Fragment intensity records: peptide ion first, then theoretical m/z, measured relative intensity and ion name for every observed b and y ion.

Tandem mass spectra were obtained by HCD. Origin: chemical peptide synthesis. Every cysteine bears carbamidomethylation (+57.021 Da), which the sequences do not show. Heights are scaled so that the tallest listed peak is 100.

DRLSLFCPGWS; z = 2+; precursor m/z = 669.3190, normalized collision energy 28
272.135 -- 2 b2
292.129 -- 18 y2
349.151 -- 3 y3
366.706 -- 2 b6²⁺
385.219 -- 2 b3
446.203 -- 57 y4
446.721 -- 6 b7²⁺
472.251 -- 4 b4
495.247 -- 2 b8²⁺
523.758 -- 3 b9²⁺
585.336 -- 11 b5
606.234 -- 10 y5
616.798 -- 14 b10²⁺
732.404 -- 39 b6
753.302 -- 1 y6
892.435 -- 100 b7
1046.509 -- 78 b9
1232.588 -- 1 b10

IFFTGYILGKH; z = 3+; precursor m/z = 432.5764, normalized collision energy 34
156.077 -- 100 y1
171.100 -- 1 y3²⁺
227.642 -- 3 y4²⁺
261.160 -- 13 b2
284.172 -- 9 y2
341.193 -- 34 y3
365.716 -- 3 y6²⁺
394.227 -- 4 y7²⁺
408.228 -- 1 b3
444.751 -- 8 y8²⁺
454.277 -- 30 y4
509.276 -- 3 b4
518.285 -- 3 y9²⁺
566.297 -- 1 b5
567.361 -- 12 y5
591.819 -- 1 y10²⁺
729.361 -- 1 b6
730.425 -- 4 y6
787.446 -- 13 y7
888.494 -- 12 y8
1035.562 -- 1 y9

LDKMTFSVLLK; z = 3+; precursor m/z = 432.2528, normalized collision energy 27
147.113 -- 37 y1
187.144 -- 2 y3²⁺
229.118 -- 9 b2
236.678 -- 4 y4²⁺
260.197 -- 43 y2
280.194 -- 4 y5²⁺
295.154 -- 2 b5²⁺
353.729 -- 5 y6²⁺
357.213 -- 5 b3
368.689 -- 1 b6²⁺
373.281 -- 62 y3
412.205 -- 3 b7²⁺
461.739 -- 1 b8²⁺
472.349 -- 39 y4
488.254 -- 8 b4
533.820 -- 24 y9²⁺
559.381 -- 100 y5
589.301 -- 24 b5
591.334 -- 61 y10²⁺
706.450 -- 26 y6
736.370 -- 9 b6
807.497 -- 34 y7
823.402 -- 9 b7
922.470 -- 8 b8
938.538 -- 37 y8
1035.554 -- 3 b9

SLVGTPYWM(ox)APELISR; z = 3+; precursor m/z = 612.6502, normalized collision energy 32
175.119 -- 38 y1
201.123 -- 32 b2
262.151 -- 13 y2
357.711 -- 42 y6²⁺
375.235 -- 11 y3
488.319 -- 25 y4
617.362 -- 19 y5
714.414 -- 100 y6
785.452 -- 35 y7
818.414 -- 8 y14²⁺
932.487 -- 9 y8
1118.566 -- 7 y9

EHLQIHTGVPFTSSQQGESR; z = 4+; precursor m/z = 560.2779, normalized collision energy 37
175.119 -- 23 y1
262.151 -- 53 y2
267.109 -- 33 b2
379.701 -- 3 b6²⁺
380.193 -- 16 b3
391.194 -- 9 y3
396.186 -- 3 y7²⁺
448.215 -- 86 y4
458.735 -- 23 b8²⁺
508.270 -- 100 b9²⁺
556.796 -- 16 b10²⁺
576.274 -- 67 y5
620.306 -- 2 y17³⁺
621.336 -- 15 b5
630.330 -- 11 b11²⁺
704.332 -- 28 y6
758.394 -- 6 b6
791.364 -- 23 y7
859.442 -- 3 b7
878.396 -- 18 y8
916.464 -- 10 b8
1015.532 -- 35 b9

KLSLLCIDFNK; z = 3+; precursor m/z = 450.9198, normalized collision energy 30
147.113 -- 13 y1
242.186 -- 7 b2
261.156 -- 38 y2
278.197 -- 4 b5²⁺
318.671 -- 2 y5²⁺
329.218 -- 6 b3
398.687 -- 8 y6²⁺
408.224 -- 47 y3
442.302 -- 79 b4
523.251 -- 100 y4
555.386 -- 70 b5
636.335 -- 67 y5
715.417 -- 28 b6
796.366 -- 43 y6
828.501 -- 1 b7
943.528 -- 2 b8

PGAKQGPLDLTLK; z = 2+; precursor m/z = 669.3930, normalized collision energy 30
147.113 -- 59 y1
155.081 -- 30 b2
226.119 -- 73 b3
260.197 -- 52 y2
354.214 -- 60 b4
361.245 -- 34 y3
432.732 -- 15 b9²⁺
474.329 -- 52 y4
482.272 -- 36 b5
489.274 -- 7 b10²⁺
539.294 -- 12 b6
539.798 -- 16 b11²⁺
556.837 -- 23 y10²⁺
589.356 -- 9 y5
592.356 -- 13 y11²⁺
596.340 -- 12 b12²⁺
620.867 -- 39 y12²⁺
749.430 -- 4 b8
799.492 -- 26 y7
856.514 -- 100 y8
864.457 -- 38 b9
977.541 -- 17 b10
984.572 -- 42 y9
1078.589 -- 22 b11
1112.667 -- 19 y10
1191.673 -- 22 b12

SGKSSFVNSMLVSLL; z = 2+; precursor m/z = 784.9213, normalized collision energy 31
132.102 -- 30 y1
245.186 -- 100 y2
273.156 -- 14 b3
332.218 -- 18 y3
360.188 -- 11 b4
404.203 -- 12 b8²⁺
431.286 -- 14 y4
447.220 -- 24 b5
447.719 -- 40 b9²⁺
513.240 -- 33 b10²⁺
569.782 -- 40 b11²⁺
594.288 -- 30 b6
619.316 -- 18 b12²⁺
662.832 -- 23 b13²⁺
693.357 -- 65 b7
807.400 -- 25 b8
894.432 -- 33 b9
1025.472 -- 99 b10
1138.556 -- 71 b11
1237.625 -- 46 b12
1324.657 -- 28 b13

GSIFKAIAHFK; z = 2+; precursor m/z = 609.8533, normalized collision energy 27
147.113 -- 32 y1
258.145 -- 28 b3
294.181 -- 52 y2
405.213 -- 13 b4
407.750 -- 13 y7²⁺
431.240 -- 24 y3
463.266 -- 54 b9²⁺
481.285 -- 54 y8²⁺
502.277 -- 33 y4
533.308 -- 4 b5
536.801 -- 36 b10²⁺
537.827 -- 20 y9²⁺
581.343 -- 14 y10²⁺
604.345 -- 28 b6
615.361 -- 21 y5
686.398 -- 100 y6
717.429 -- 22 b7
788.466 -- 23 b8
814.493 -- 57 y7
925.525 -- 46 b9
961.562 -- 47 y8
1072.594 -- 19 b10

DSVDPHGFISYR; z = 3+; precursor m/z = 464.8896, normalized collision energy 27
175.119 -- 10 y1
203.066 -- 20 b2
302.135 -- 3 b3
338.182 -- 1 y2
417.162 -- 2 b4
425.214 -- 9 y3
440.227 -- 60 y7²⁺
488.754 -- 100 y8²⁺
538.298 -- 7 y4
546.267 -- 19 y9²⁺
595.801 -- 23 y10²⁺
639.317 -- 6 y11²⁺
685.367 -- 6 y5
742.388 -- 37 y6
879.447 -- 6 y7
976.500 -- 4 y8

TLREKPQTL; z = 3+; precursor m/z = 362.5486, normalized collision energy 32
132.102 -- 100 y1
215.139 -- 32 b2
233.150 -- 22 y2
314.692 -- 9 b5²⁺
361.208 -- 7 y3
363.219 -- 20 b6²⁺
371.240 -- 37 b3
427.248 -- 21 b7²⁺
436.253 -- 15 y7²⁺
477.772 -- 6 b8²⁺
492.795 -- 8 y8²⁺
500.283 -- 94 b4
628.378 -- 66 b5
853.489 -- 10 b7